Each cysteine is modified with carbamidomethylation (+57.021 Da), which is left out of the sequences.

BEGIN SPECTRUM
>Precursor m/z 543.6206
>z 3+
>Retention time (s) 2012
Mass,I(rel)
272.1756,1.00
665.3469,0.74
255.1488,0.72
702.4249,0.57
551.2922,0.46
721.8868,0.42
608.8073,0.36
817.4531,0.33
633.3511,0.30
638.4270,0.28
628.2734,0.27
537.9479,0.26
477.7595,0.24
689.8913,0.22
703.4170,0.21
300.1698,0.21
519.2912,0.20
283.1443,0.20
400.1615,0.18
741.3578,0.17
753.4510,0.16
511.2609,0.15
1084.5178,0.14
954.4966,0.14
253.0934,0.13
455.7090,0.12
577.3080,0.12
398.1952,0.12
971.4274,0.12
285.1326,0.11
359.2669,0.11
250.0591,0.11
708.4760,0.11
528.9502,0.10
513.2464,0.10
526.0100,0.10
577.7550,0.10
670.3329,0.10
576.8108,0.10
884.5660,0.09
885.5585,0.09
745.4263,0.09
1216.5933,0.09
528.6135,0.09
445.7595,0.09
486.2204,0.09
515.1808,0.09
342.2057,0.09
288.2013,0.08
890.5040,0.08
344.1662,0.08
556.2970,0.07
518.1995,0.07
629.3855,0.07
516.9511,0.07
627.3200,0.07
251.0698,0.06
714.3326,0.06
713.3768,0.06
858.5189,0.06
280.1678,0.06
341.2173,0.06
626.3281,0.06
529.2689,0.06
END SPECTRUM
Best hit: WLLDFHDPM[Oxidation]VLVK
Certainty: high
Lower-ranked matches: -
Mods: oxidation on M9; Chemical formula: C78H117N17O19S; Mass error: -2.0 ppm; Explained intensity: 63%; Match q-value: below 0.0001; Order not fixed by the main ion series: P8-V10, L11-K13
Fragment annotation: internal-HD at 253.09, a2 at 272.18, internal-FH at 285.13, b2 at 300.17, internal-LLD at 342.21, internal-PM[Oxidation]V at 344.17, y3 at 359.27, internal-DFH at 400.16, y8-CH4SO^2 at 445.76, y8^2 at 477.76, internal-LDFH at 513.25, y9-CH4SO^2 at 519.29, parent-NH3^3 at 537.95, y9^2 at 551.29, y10-CH4SO^2 at 576.81, y10-CH4SO^2 13C at 577.31, y10^2 at 608.81, y11-CH4SO^2 at 633.35, y6-CH4SO at 638.43, y11^2 at 665.35, y12-CH4SO^2 at 689.89, y6 at 702.42, y12-NH3^2 at 713.38, y12^2 at 721.89, y7-CH4SO at 753.45, y7 at 817.45, y8-CH4SO at 890.50, y8 at 954.50, y10 at 1216.59

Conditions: Species sampled: Myxococcus xanthus. The sample: material: cells; treatment: biotin 100 µM and cephalexin 35 µg/ml; time: 4 h; medium: 1% CTT liquid medium; extract: streptavidin enrichment of biotinylated proteins, on-bead tryptic digest. Digested with trypsin. Fragmentation by HCD; spectra measured on Orbitrap Exploris 480.